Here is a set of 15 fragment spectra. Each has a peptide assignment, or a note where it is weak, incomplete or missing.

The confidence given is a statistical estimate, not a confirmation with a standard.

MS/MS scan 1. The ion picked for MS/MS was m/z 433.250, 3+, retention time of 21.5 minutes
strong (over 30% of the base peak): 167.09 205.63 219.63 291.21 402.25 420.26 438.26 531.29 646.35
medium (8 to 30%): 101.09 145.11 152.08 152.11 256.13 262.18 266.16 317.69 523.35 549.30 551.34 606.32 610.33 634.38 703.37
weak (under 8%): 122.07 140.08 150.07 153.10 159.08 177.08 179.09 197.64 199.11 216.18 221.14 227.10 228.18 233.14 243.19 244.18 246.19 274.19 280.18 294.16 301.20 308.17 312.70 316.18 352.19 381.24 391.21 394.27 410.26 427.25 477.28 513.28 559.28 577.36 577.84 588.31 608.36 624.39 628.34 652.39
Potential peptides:
- [iTRAQ4plex]-VH[Carbamidomethyl]LTPEEK[iTRAQ4plex] | likely
Ion assignments: 145.11: whole tag; 199.11: int. TP; 216.18: a1; 219.63: b2^2; 227.10: int. PE; 244.18: b1; 274.19: y1-NH3; 280.18: int. H[Carbamidomethyl]L-CO; 291.21: y1; 308.17: int. H[Carbamidomethyl]L; 317.69: b4-H2O^2; 352.19: y7^3; 402.25: y2-H2O; 410.26: a2; 420.26: y2; 427.25: precursor-H2O^3; 438.26: b2; 523.35: a3; 531.29: y3-H2O; 549.30: y3; 551.34: b3; 624.39: a4; 628.34: y4-H2O; 634.38: b4-H2O; 646.35: y4; 652.39: b4

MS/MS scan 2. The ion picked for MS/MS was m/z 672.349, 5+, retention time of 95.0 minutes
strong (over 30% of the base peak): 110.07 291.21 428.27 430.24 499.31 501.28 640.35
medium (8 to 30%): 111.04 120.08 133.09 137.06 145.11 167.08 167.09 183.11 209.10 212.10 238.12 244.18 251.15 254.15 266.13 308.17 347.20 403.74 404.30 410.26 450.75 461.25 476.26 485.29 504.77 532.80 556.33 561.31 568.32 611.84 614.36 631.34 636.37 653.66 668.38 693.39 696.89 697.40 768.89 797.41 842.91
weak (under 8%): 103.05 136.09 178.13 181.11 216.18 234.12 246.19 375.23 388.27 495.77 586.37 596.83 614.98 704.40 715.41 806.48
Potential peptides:
- [iTRAQ4plex]-VADALTNAVAHVDDM[Oxidation]PNALSALSDLH[Carbamidomethyl]AHK[iTRAQ4plex] | possible
- [iTRAQ4plex]-VADALTNAVAHVDDMP[Oxidation]NALSALSDLH[Carbamidomethyl]AHK[iTRAQ4plex] | unlikely
- [iTRAQ4plex]-VADALTNAVAHVDDM[Oxidation]PNALSALSDLHAH[Carbamidomethyl]K[iTRAQ4plex] | unlikely
Ion assignments (first sequence): 110.07: immonium H; 145.11: whole tag; 181.11: int. AH-CO; 209.10: int. AH; 212.10: int. PN; 216.18: a1; 244.18: b1; 266.13: int. H[Carbamidomethyl]A; 291.21: y1; 308.17: int. LH[Carbamidomethyl]; 347.20: y4^2; 403.74: y5^2; 410.26: y2-H2O; 428.27: y2; 430.24: b3; 461.25: y6^2; 495.77: y7-H2O^2; 499.31: y3; 501.28: b4; 504.77: y7^2; 561.31: y8^2; 586.37: a5; 596.83: y9^2; 614.36: b5; 631.34: y10-H2O^2; 640.35: y10^2; 693.39: y4; 696.89: y11^2; 697.40: b6-H2O; 715.41: b6; 768.89: b14^2; 806.48: y5

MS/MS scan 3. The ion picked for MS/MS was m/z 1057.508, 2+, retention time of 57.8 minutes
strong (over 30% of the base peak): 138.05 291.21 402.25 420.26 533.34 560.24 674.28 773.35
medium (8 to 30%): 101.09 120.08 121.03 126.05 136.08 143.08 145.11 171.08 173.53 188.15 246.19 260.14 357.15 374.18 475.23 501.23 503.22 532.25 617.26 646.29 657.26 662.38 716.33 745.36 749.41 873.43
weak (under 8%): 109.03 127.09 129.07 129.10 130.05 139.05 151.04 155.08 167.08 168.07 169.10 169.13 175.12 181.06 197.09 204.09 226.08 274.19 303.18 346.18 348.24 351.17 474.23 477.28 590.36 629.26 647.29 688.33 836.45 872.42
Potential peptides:
- [iTRAQ4plex]-DNE[Carbamidomethyl]NVVNEYSSELEK[iTRAQ4plex] | likely
Ion assignments: 136.08: immonium Y; 145.11: whole tag; 260.14: b1; 274.19: y1-NH3; 291.21: y1; 346.18: a2; 357.15: b2-NH3; 374.18: b2; 402.25: y2-H2O; 420.26: y2; 532.25: a3; 533.34: y3; 560.24: b3; 646.29: a4; 657.26: b4-NH3; 662.38: y4; 674.28: b4; 745.36: a5; 749.41: y5; 773.35: b5; 836.45: y6; 872.42: b6

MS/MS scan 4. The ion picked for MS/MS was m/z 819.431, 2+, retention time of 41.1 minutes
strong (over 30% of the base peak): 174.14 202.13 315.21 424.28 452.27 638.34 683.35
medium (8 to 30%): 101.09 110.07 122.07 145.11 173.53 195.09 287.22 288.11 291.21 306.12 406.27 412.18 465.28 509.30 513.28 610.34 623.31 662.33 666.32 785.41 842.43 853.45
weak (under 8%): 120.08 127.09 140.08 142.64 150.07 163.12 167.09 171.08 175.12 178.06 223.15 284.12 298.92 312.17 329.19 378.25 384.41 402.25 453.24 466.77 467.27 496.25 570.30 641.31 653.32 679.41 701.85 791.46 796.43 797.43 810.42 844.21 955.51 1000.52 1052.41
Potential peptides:
- [iTRAQ4plex]-GLHGEFGLP[Oxidation]GP[Oxidation]AGPR | likely
Ion assignments: 110.07: immonium H; 120.08: immonium F; 145.11: whole tag; 167.09: int. HG-CO; 171.08: int. P[Oxidation]G; 174.14: a1; 175.12: y1; 195.09: int. HG; 202.13: b1; 284.12: int. P[Oxidation]GP[Oxidation]; 287.22: a2; 312.17: y3-NH3; 315.21: b2; 329.19: y3; 412.18: int. P[Oxidation]GP[Oxidation]AG; 424.28: a3; 452.27: b3; 496.25: y5-NH3; 509.30: b4; 513.28: y5; 570.30: y6; 610.34: a5; 638.34: b5; 653.32: y13-H2O^2; 662.33: y13^2; 666.32: y7-NH3; 683.35: y7; 785.41: b6; 796.43: y8; 810.42: precursor-H2O^2; 842.43: b7; 853.45: y9; 955.51: b8; 1000.52: y10

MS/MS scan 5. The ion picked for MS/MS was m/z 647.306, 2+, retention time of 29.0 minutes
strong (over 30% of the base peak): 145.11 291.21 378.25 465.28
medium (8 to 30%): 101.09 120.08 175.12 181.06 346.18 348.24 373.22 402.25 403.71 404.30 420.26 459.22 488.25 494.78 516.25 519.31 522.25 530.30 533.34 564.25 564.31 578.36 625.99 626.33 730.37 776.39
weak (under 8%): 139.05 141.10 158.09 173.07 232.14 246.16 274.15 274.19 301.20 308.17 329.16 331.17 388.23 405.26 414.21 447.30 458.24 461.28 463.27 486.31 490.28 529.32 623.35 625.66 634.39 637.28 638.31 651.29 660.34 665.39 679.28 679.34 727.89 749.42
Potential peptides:
- [iTRAQ4plex]-VELEDW[Dioxidation]NGR | probable
PTMs: an iTRAQ 4-plex tag on the N-terminus and dioxidation on W6 | Explained intensity: 20%
Ion assignments: 145.11: whole tag; 158.09: y1-NH3; 175.12: y1; 232.14: y2; 329.16: y3-NH3; 346.18: y3; 373.22: b2; 486.31: b3; 564.25: y4; 638.31: precursor-H2O^2; 679.28: y5; 730.37: b5

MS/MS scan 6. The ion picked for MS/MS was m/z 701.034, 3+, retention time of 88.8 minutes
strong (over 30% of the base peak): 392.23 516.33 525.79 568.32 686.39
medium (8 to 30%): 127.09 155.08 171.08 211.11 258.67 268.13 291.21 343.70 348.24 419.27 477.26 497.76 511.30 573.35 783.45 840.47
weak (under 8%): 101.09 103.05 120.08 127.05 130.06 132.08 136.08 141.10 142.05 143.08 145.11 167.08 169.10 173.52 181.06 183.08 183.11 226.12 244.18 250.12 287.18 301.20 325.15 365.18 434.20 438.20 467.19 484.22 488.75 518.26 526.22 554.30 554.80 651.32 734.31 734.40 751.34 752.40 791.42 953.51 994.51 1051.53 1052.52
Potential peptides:
- [iTRAQ4plex]-VGPP[Oxidation]GPSGNAGPP[Oxidation]GPP[Oxidation]GPAGK[iTRAQ4plex] | likely
Ion assignments: 127.09: int. GP-CO; 141.10: int. PA-CO; 143.08: int. P[Oxidation]G-CO; 145.11: whole tag; 155.08: int. GP; 169.10: int. PA; 171.08: int. P[Oxidation]G; 183.11: int. PP[Oxidation]-CO; 211.11: int. PP[Oxidation]; 226.12: int. AGP; 244.18: b1; 258.67: y4^2; 268.13: int. GPP[Oxidation]; 287.18: y5^2; 291.21: y1; 301.20: b2; 325.15: int. GPP[Oxidation]G; 343.70: y6^2; 348.24: y2; 365.18: int. PP[Oxidation]GP; 392.23: y7^2; 419.27: y3; 438.20: int. P[Oxidation]GPP[Oxidation]G; 477.26: y9^2; 484.22: int. PSGNAG; 511.30: b4; 516.33: y4; 525.79: y10^2; 554.30: y11^2; 568.32: b5; 573.35: y5; 686.39: y6; 734.40: b7-H2O; 752.40: b7; 783.45: y7; 791.42: b8-H2O; 840.47: y8; 953.51: y9; 994.51: b10; 1051.53: b11

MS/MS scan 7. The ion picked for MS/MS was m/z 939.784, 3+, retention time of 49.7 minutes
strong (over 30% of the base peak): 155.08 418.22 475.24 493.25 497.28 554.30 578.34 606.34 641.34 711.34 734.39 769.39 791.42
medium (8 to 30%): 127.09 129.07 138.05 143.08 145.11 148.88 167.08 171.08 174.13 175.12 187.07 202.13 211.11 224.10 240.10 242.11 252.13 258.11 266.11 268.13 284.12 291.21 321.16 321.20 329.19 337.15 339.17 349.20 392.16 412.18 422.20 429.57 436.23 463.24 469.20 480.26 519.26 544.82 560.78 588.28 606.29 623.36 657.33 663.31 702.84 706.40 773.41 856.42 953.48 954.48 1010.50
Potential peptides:
- [iTRAQ4plex]-GFSGLQGPP[Oxidation]GPPGSPGEQGPSGASGPAGPR | unlikely
- [iTRAQ4plex]-GFSGLQGPPGPP[Oxidation]GSPGEQGPSGASGPAGPR | unlikely
Ion assignments (first sequence): 127.09: int. GP-CO; 129.07: int. GA; 143.08: int. P[Oxidation]G-CO; 145.11: whole tag; 155.08: int. GP; 171.08: int. P[Oxidation]G; 174.13: a1; 175.12: y1; 187.07: int. GE; 202.13: b1; 211.11: int. PP[Oxidation]; 224.10: int. PGS-H2O; 240.10: int. EQ-H2O; 242.11: int. PGS; 252.13: int. GPP; 258.11: int. EQ; 266.11: int. PGE-H2O; 268.13: int. GPP[Oxidation]; 284.12: int. PGE; 321.20: a2; 329.19: y3; 339.17: int. PPGS; 349.20: b2; 412.18: int. PGEQ; 418.22: b3-H2O; 422.20: int. P[Oxidation]GPPG; 436.23: b3; 469.20: int. PGEQG; 475.24: b4-H2O; 480.26: y5-NH3; 493.25: b4; 497.28: y5; 519.26: int. PP[Oxidation]GPPG; 554.30: y6; 560.78: y13-H2O^2; 578.34: a5; 606.34: b5; 641.34: y7; 706.40: a6; 711.34: y16^2; 734.39: b6; 769.39: y9; 773.41: b7-H2O; 791.42: b7; 856.42: y10; 953.48: y11; 954.48: y11 13C; 1010.50: y12

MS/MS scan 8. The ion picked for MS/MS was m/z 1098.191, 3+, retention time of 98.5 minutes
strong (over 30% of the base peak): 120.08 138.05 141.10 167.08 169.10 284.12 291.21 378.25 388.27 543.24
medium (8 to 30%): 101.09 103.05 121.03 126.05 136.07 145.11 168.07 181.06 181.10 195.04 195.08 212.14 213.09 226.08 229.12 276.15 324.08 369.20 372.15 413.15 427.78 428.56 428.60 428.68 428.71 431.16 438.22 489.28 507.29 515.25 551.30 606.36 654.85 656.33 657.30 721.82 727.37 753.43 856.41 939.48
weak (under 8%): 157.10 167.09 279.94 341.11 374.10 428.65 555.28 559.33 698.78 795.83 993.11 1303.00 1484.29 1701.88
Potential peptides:
- [iTRAQ4plex]-SHC[Propionamide]IAEVENDEM[Oxidation]PADLPSLAADFVESK[iTRAQ4plex] | possible
- [iTRAQ4plex]-SHC[Propionamide]IAEVENDEMP[Oxidation]ADLPSLAADFVESK[iTRAQ4plex] | unlikely
- [iTRAQ4plex]-SHC[Propionamide]IAEVENDEMPADLP[Oxidation]SLAADFVESK[iTRAQ4plex] | unlikely
Ion assignments (first sequence): 120.08: immonium F; 145.11: whole tag; 284.12: int. PAD; 291.21: y1; 369.20: b2; 378.25: y2; 428.71: b6^2; 431.16: int. M[Oxidation]PAD; 489.28: y3-H2O; 507.29: y3; 515.25: a3; 543.24: b3; 555.28: int. PSLAAD; 606.36: y4; 656.33: b4; 657.30: b10^2; 721.82: b11^2; 727.37: b5; 753.43: y5; 856.41: b6; 939.48: y7

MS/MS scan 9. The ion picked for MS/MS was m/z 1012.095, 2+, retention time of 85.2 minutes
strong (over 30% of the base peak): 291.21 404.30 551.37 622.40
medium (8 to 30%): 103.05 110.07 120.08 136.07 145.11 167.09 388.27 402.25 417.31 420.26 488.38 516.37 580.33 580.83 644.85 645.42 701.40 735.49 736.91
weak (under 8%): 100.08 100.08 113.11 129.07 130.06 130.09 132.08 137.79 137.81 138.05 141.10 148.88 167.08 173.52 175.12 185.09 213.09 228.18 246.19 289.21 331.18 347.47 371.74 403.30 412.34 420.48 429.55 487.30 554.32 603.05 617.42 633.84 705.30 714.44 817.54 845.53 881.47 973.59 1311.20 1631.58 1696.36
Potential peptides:
- [iTRAQ4plex]-K[iTRAQ4plex]VESLQE[Carbamidomethyl]EIAFLK[iTRAQ4plex] | likely
- [iTRAQ4plex]-K[iTRAQ4plex]VESLQEE[Carbamidomethyl]IAFLK[iTRAQ4plex] | unlikely
Ion assignments (first sequence): 120.08: immonium F; 145.11: whole tag; 291.21: y1; 404.30: y2; 417.31: b1; 487.30: b6^2; 488.38: a2; 516.37: b2; 551.37: y3; 580.33: b7^2; 580.83: b7^2 13C; 617.42: a3; 622.40: y4; 644.85: b8^2; 645.42: b3; 701.40: b9^2; 714.44: b4-H2O; 735.49: y5; 736.91: b10^2; 817.54: a5; 845.53: b5; 973.59: b6

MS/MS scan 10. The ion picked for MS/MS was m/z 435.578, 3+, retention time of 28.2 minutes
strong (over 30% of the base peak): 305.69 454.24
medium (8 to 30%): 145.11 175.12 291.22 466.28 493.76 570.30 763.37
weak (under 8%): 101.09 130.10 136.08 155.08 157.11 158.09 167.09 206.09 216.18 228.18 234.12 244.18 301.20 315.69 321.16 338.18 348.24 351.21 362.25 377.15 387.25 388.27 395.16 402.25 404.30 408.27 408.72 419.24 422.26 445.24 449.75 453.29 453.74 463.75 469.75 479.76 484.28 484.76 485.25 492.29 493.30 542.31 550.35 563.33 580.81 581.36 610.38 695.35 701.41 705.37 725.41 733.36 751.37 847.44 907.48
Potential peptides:
- [iTRAQ4plex]-VGPE[Dehydrated]ADK[iTRAQ4plex]YR | likely
- [iTRAQ4plex]-VGPEAD[Dehydrated]K[iTRAQ4plex]YR | unlikely
Ion assignments (first sequence): 136.08: immonium Y; 145.11: whole tag; 155.08: int. GP; 157.11: y1-H2O; 158.09: y1-NH3; 175.12: y1; 216.18: a1; 244.18: b1; 301.20: b2; 305.69: y3^2; 321.16: y2-NH3; 338.18: y2; 395.16: int. PE[Dehydrated]AD; 445.24: y6-H2O^2; 454.24: y6^2; 484.28: b7^2; 493.76: y7-H2O^2; 570.30: int. E[Dehydrated]ADK[iTRAQ4plex]; 610.38: y3; 695.35: b6; 725.41: y4; 907.48: y6

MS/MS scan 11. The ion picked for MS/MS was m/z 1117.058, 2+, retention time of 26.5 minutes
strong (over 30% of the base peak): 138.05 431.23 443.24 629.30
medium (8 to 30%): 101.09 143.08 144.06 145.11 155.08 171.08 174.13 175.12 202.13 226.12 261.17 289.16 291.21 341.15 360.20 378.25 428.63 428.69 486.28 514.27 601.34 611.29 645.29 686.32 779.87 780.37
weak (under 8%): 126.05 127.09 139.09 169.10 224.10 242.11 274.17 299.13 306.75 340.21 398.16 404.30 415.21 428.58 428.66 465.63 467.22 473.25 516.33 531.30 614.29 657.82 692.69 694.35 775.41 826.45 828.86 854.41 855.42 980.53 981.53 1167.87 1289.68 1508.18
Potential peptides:
- [iTRAQ4plex]-GSPGADGPAGAP[Oxidation]GTPGPQGIAGQR | possible
- [iTRAQ4plex]-GSPGADGPAGAPGTP[Oxidation]GPQGIAGQR | unlikely
Ion assignments (first sequence): 127.09: int. PG-CO; 143.08: int. P[Oxidation]G-CO; 145.11: whole tag; 155.08: int. PG; 169.10: int. PA; 171.08: int. P[Oxidation]G; 174.13: a1; 175.12: y1; 202.13: b1; 224.10: int. SPG-H2O; 226.12: int. PQ; 242.11: int. SPG; 261.17: a2; 289.16: b2; 299.13: int. GAP[Oxidation]G; 341.15: int. PGAD; 360.20: y3; 398.16: int. PGADG; 431.23: y4; 443.24: b4; 467.22: int. PAGAP[Oxidation]G; 486.28: a5; 514.27: b5; 601.34: y6; 611.29: b6-H2O; 629.30: b6; 686.32: b7; 826.45: y8; 854.41: b9; 980.53: y10

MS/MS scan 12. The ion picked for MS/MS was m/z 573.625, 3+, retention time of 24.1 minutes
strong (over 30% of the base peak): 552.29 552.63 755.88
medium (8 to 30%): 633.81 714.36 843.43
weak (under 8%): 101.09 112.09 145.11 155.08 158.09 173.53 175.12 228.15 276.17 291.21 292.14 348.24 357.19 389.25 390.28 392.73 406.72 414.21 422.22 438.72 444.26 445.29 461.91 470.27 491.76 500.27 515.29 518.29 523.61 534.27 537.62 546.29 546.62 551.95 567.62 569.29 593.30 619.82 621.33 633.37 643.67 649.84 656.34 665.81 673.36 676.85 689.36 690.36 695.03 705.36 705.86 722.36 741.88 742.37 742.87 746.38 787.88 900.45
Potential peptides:
- [iTRAQ4plex]-M[Oxidation]ELE[Carbamidomethyl]RPGGNEITR | likely
Ion assignments: 112.09: immonium R-NH3; 145.11: whole tag; 158.09: y1-NH3; 175.12: y1; 276.17: y2; 292.14: b1; 357.19: b2-CH4SO; 389.25: y3; 422.22: y8^2; 438.72: b5^2; 470.27: b3-CH4SO; 491.76: y9-NH3^2; 500.27: y9^2; 518.29: y4; 534.27: b3; 552.29: precursor-CH4SO^3; 552.63: precursor-CH4SO^3 13C; 567.62: precursor-H2O^3; 593.30: y10^2; 649.84: y11^2; 656.34: b4-CH4SO; 665.81: b10^2; 689.36: y6; 705.36: y12-H2O^2; 705.86: y12-H2O^2 13C; 714.36: y12^2; 722.36: b11^2; 746.38: y7; 843.43: y8

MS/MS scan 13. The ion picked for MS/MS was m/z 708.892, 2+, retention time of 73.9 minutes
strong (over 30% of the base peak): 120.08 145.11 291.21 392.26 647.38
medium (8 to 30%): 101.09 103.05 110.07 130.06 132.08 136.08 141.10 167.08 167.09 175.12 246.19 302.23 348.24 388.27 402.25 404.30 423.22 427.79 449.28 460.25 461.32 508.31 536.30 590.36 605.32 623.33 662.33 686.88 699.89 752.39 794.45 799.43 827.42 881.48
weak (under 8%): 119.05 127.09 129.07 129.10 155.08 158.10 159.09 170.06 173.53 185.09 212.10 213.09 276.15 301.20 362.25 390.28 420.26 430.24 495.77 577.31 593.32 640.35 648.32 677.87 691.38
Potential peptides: no reliable match

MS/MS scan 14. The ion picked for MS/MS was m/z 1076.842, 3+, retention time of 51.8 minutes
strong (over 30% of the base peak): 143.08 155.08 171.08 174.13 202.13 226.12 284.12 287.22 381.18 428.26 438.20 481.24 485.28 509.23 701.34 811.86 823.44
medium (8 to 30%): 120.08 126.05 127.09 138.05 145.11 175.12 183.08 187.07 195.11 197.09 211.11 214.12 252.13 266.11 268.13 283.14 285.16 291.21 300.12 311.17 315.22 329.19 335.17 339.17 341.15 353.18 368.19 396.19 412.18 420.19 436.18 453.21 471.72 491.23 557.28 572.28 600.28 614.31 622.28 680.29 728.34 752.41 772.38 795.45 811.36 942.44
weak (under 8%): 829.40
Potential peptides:
- [iTRAQ4plex]-GLP[Oxidation]GPP[Oxidation]GAP[Oxidation]GPQGFQGPPGEP[Oxidation]GEP[Oxidation]GASGPMGPR | unlikely
Ion assignments: 120.08: immonium F; 145.11: whole tag; 174.13: a1; 175.12: y1; 202.13: b1; 252.13: int. GPP; 266.11: int. PGE-H2O; 268.13: int. P[Oxidation]GP; 283.14: int. GPQ; 284.12: int. PGE; 287.22: a2; 300.12: int. GEP[Oxidation]; 315.22: b2; 329.19: y3; 339.17: int. PP[Oxidation]GA; 381.18: int. P[Oxidation]GPP[Oxidation]; 396.19: int. P[Oxidation]GPQ; 412.18: int. P[Oxidation]GAP[Oxidation]G; 428.26: b3; 438.20: int. P[Oxidation]GPP[Oxidation]G; 453.21: int. P[Oxidation]GPQG; 471.72: y10^2; 485.28: b4; 509.23: int. P[Oxidation]GPP[Oxidation]GA; 557.28: y5; 600.28: int. P[Oxidation]GPQGF; 614.31: y6; 701.34: y7; 752.41: b7; 772.38: y8; 795.45: a8; 811.36: y17^2; 811.86: y17^2 13C; 823.44: b8; 829.40: y9; 942.44: y10

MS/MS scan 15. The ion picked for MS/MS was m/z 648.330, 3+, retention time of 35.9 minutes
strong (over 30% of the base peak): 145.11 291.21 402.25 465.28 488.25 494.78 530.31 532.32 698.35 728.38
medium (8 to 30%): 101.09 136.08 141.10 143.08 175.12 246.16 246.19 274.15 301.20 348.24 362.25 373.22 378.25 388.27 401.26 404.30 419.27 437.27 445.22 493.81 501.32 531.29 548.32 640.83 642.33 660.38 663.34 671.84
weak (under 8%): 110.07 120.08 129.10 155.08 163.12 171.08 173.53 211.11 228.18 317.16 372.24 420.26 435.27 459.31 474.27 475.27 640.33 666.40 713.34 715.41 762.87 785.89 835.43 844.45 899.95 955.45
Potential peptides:
- [iTRAQ4plex]-EVDLK[iTRAQ4plex]DYEDQ[Deamidated]QK[iTRAQ4plex] | probable
PTMs: an iTRAQ 4-plex tag on the N-terminus, an iTRAQ 4-plex tag on K5, deamidation on Q10 and an iTRAQ 4-plex tag on K12 | Explained intensity: 66%
Ion assignments: 136.08: immonium Y; 145.11: whole tag; 246.16: a1; 274.15: b1; 291.21: y1; 373.22: b2; 401.26: y2-H2O; 402.25: y2-NH3; 419.27: y2; 437.27: b5^2; 488.25: b3; 494.78: b6^2; 501.32: int. DLK[iTRAQ4plex]; 530.31: y3-H2O; 531.29: y3-NH3; 548.32: y3; 640.83: b8^2; 642.33: precursor-H2O^3; 663.34: y4; 671.84: y8^2; 698.35: b9^2; 728.38: y9^2; 762.87: b10^2; 785.89: y10^2; 835.43: y11^2; 955.45: y6

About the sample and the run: Taxonomy: Homo sapiens. Pooled tissue disrupted in liquid nitrogen, lysed in 0.5% SDS/100 mM TEAB, BCA assay; serum pooled and depleted with MARS-14 column; iTRAQ labelling; LC-MS/MS on LTQ Orbitrap. Sample details: material: brain vessel tissue; groups in itraq mix: control and three intracranial aneurysm subgroups (pooled). Proteins were subjected to digestion with trypsin. For these measurements the instrument was LTQ Orbitrap and fragmentation was done by HCD.